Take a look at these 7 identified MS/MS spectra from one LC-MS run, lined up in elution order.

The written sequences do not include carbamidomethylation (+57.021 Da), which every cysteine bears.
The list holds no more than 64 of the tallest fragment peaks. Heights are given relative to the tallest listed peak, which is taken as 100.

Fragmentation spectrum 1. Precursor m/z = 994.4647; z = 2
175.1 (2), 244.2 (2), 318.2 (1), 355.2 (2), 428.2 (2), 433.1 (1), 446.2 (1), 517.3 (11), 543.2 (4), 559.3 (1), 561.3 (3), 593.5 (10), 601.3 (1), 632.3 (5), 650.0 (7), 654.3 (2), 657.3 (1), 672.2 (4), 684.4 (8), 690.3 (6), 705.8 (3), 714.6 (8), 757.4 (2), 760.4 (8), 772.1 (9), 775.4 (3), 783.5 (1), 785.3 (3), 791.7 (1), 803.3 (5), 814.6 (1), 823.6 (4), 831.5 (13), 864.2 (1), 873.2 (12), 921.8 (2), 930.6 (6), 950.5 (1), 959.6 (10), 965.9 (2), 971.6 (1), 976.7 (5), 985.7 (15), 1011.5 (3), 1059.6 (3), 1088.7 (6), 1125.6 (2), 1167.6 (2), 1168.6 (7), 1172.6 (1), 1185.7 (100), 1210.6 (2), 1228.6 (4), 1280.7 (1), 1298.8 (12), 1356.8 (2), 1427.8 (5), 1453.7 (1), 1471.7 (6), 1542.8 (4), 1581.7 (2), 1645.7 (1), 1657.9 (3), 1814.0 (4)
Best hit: GADSDDELPEKAKDNVER, probability 99%
Peak identities: 175.1 y1; 517.3 y4; 632.3 y5; 760.4 y6; 831.5 y7; 959.6 y8; 1088.7 y9; 1185.7 y10; 593.5 y10++; 1298.8 y11; 650.0 y11++; 1427.8 y12; 714.6 y12++; 1542.8 y13; 772.1 y13++; 1657.9 y14; 873.2 y15++; 930.6 y16++; 244.2 b3; 446.2 b5; 561.3 b6; 690.3 b7; 803.3 b8; 1228.6 b12; 1356.8 b13; 1471.7 b14; 1814.0 b17; 1167.6 y10-H2O; 1168.6 y10-NH3; 428.2 b5-H2O; 543.2 b6-H2O; 672.2 b7-H2O; 785.3 b8-H2O; 1011.5 b10-H2O; 1210.6 b12-H2O; 1453.7 b14-H2O; 775.4 a8; 985.7 prec-H2O++

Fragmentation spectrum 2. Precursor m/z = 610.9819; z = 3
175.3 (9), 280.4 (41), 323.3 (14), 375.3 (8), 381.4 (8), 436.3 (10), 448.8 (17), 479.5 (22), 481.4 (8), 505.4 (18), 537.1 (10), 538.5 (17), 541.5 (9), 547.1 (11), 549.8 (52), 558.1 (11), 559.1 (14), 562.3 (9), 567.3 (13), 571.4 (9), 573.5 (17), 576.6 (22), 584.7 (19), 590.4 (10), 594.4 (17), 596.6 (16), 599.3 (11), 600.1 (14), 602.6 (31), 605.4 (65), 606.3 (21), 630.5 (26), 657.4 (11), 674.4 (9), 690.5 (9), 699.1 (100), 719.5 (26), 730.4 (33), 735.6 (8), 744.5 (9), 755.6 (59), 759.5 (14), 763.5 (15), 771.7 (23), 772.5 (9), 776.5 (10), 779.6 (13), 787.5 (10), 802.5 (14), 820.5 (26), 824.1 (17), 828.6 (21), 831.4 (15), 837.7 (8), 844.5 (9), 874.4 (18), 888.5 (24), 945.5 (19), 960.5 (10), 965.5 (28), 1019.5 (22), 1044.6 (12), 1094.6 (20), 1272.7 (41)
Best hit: GTLTDRDDAVIDERVR, probability 99%
Peak identities: 175.3 y1; 280.4 y4++; 674.4 y5; 787.5 y6; 479.5 y8++; 537.1 y9++; 594.4 y10++; 448.8 y11+++; 759.5 b7; 874.4 b8; 945.5 b9; 1044.6 b10; 1272.7 b12; 779.6 b14++; 657.4 y5-NH3; 605.4 prec-H2O+++

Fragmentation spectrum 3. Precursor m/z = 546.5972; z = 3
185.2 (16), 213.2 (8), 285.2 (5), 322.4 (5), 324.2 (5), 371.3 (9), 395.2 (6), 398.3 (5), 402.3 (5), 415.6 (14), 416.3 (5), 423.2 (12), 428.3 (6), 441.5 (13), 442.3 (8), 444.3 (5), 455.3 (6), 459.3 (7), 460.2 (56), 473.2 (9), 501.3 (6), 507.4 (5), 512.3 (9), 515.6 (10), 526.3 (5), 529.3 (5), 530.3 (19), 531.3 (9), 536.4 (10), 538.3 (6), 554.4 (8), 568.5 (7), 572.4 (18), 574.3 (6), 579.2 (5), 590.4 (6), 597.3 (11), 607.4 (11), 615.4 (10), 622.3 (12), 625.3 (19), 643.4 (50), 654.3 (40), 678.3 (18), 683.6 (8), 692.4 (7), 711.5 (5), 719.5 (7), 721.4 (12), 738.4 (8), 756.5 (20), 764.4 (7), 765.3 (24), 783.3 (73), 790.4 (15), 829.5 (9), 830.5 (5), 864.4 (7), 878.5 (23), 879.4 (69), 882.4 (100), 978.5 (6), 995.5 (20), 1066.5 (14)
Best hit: IGASSGVAIVEGHPGDGD, probability 99%
Peak identities: 460.2 y5; 597.3 y6; 654.3 y7; 783.3 y8; 882.4 y9; 995.5 y10; 1066.5 y11; 416.3 b5; 473.2 b6; 572.4 b7; 643.4 b8; 756.5 b9; 428.3 b10++; 579.2 y6-H2O; 765.3 y8-H2O; 864.4 y9-H2O; 574.3 y12-H2O++; 398.3 b5-H2O; 455.3 b6-H2O; 554.4 b7-H2O; 625.3 b8-H2O; 738.4 b9-H2O; 512.3 b12-H2O++; 615.4 a8

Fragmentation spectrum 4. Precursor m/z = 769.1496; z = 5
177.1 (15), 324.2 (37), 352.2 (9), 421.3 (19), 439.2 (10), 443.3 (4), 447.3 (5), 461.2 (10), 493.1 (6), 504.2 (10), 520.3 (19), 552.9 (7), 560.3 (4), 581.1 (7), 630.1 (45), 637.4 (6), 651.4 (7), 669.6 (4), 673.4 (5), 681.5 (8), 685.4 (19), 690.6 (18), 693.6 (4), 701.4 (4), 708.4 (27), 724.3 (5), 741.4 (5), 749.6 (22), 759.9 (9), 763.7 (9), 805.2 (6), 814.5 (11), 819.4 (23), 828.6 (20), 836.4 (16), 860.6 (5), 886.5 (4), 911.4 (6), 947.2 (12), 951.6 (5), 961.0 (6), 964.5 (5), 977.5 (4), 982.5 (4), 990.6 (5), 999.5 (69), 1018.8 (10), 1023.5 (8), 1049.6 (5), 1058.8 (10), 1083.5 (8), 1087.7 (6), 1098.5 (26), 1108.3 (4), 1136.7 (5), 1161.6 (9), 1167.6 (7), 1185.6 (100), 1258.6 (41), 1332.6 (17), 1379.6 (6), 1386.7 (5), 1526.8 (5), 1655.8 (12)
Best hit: EYKEEHADVYDFEPFTDVIQQPGGGSHEFTVDR, probability 90%
Peak identities: 637.4 y5; 990.6 y8; 552.9 y10++; 1161.6 y11; 1258.6 y12; 630.1 y12++; 1386.7 y13; 814.5 y15++; 1098.5 y29+++; 421.3 b3; 1379.6 b11; 690.6 b11++; 1526.8 b12; 763.7 b12++; 1655.8 b13; 828.6 b13++; 1058.8 b17++; 1108.3 b18++; 951.6 b25+++; 886.5 y7-NH3; 1083.5 b9-H2O; 681.5 b11-H2O++; 651.4 a5; 819.4 b20+++ or b13-H2O++

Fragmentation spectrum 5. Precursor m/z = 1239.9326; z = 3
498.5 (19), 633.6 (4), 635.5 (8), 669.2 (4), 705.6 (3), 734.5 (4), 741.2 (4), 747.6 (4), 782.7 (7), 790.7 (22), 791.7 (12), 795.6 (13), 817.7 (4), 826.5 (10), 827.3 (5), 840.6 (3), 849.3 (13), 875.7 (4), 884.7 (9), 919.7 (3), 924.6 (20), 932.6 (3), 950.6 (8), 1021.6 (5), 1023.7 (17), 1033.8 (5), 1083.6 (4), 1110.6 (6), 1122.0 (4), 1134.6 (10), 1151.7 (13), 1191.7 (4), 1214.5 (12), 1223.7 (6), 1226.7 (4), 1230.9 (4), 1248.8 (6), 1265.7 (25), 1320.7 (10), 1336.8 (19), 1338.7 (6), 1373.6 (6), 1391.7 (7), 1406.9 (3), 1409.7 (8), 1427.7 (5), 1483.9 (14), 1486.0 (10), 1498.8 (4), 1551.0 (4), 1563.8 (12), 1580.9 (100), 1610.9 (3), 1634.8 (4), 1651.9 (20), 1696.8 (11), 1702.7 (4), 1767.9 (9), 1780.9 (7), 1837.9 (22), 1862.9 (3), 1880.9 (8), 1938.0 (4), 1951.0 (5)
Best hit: IGVSNFEPEHLDAATDALGEAPFANQVECHPLLR, probability 99%
Peak identities: 498.5 y4; 635.5 y5; 795.6 y6; 924.6 y7; 1023.7 y8; 1151.7 y9; 1265.7 y10; 633.6 y10++; 1336.8 y11; 1483.9 y12; 1580.9 y13; 1651.9 y14; 1780.9 y15; 1837.9 y16; 919.7 y16++; 1951.0 y17; 1373.6 y25++; 1551.0 y28++; 747.6 b7; 1110.6 b10; 1223.7 b11; 1338.7 b12; 1409.7 b13; 705.6 b13++; 1696.8 b16; 849.3 b16++; 1767.9 b17; 884.7 b17++; 1880.9 b18; 1938.0 b19; 1191.7 b23++; 1610.9 b30++; 1134.6 y9-NH3; 1634.8 y14-NH3; 1320.7 b12-H2O; 1391.7 b13-H2O; 875.7 b17-H2O++; 826.5 b8-H2O or y14++; 1563.8 b15-H2O or y13-NH3

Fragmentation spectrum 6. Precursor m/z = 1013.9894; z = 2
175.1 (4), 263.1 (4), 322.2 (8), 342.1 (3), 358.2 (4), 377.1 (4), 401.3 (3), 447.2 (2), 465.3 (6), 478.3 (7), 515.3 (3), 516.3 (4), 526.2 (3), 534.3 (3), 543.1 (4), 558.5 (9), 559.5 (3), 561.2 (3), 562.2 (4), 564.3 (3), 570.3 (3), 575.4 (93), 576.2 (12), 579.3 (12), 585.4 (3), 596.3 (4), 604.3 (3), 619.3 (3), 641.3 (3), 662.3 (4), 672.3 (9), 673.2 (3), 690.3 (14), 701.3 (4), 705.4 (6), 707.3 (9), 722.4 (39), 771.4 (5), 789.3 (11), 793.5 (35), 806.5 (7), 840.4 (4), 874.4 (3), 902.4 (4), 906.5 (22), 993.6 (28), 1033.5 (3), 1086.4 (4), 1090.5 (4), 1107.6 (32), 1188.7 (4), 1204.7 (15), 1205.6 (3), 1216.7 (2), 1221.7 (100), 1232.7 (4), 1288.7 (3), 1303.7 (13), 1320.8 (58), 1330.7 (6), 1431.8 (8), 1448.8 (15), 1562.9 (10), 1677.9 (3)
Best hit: SDFDNQVNNSLAFPGVFR, probability 99%
Peak identities: 478.3 y4; 575.4 y5; 722.4 y6; 793.5 y7; 906.5 y8; 993.6 y9; 1107.6 y10; 1221.7 y11; 1320.8 y12; 1448.8 y13; 1562.9 y14; 1677.9 y15; 465.3 b4; 579.3 b5; 707.3 b6; 806.5 b7; 558.5 y5-NH3; 705.4 y6-NH3; 1090.5 y10-NH3; 1204.7 y11-NH3; 1303.7 y12-NH3; 1431.8 y13-NH3; 447.2 b4-H2O; 561.2 b5-H2O; 562.2 b5-NH3; 690.3 b6-NH3; 789.3 b7-NH3; 902.4 b8-H2O; 1216.7 b11-H2O; 322.2 y2 or a3; 559.5 y5-NH3 isotope; 576.2 y5 isotope; 1205.6 y11-NH3 isotope

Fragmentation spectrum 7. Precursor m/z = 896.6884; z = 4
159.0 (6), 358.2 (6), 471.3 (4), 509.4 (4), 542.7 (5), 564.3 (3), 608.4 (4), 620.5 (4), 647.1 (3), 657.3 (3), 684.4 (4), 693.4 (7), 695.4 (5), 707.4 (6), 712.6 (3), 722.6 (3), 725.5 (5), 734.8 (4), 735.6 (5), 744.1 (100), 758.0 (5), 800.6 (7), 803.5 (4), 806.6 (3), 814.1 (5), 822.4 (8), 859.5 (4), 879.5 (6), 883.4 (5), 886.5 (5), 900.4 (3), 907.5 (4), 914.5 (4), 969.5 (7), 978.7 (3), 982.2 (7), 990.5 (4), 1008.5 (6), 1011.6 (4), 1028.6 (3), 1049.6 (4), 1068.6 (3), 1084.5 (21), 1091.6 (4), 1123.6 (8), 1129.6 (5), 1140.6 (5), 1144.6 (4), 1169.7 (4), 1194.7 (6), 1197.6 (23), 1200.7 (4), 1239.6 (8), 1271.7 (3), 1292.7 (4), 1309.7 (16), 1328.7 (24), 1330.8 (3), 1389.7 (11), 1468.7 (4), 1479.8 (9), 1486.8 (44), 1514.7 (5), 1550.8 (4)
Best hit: LAHELEEFDLMWLEDLIPPENMDAQKEVTK, probability 99%
Peak identities: 803.5 y7; 1292.7 y11; 1389.7 y12; 695.4 y12++; 1486.8 y13; 744.1 y13++; 800.6 y14++; 914.5 y16++; 564.3 b5; 693.4 b6; 822.4 b7; 969.5 b8; 1084.5 b9; 1197.6 b10; 1328.7 b11; 1514.7 b12; 758.0 b12++; 900.4 y8-H2O; 1468.7 y13-H2O; 1169.7 a10; 159.0 Imm-W

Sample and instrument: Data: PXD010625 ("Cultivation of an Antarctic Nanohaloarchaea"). Recorded for this sample: run type: fraction series; organism: Candidatus Nanohaloarchaeum antarcticus with Halorubrum lacusprofundi (enrichment co-culture); material: cells (whole cell protein extract); extract: SDS-PAGE gel slice, in-gel trypsin digest; fraction: gel slice below 52 kDa. Protein digestion was performed with trypsin. Run on Orbitrap Fusion Lumos. The fragment scans are low resolution (about ±0.5 m/z).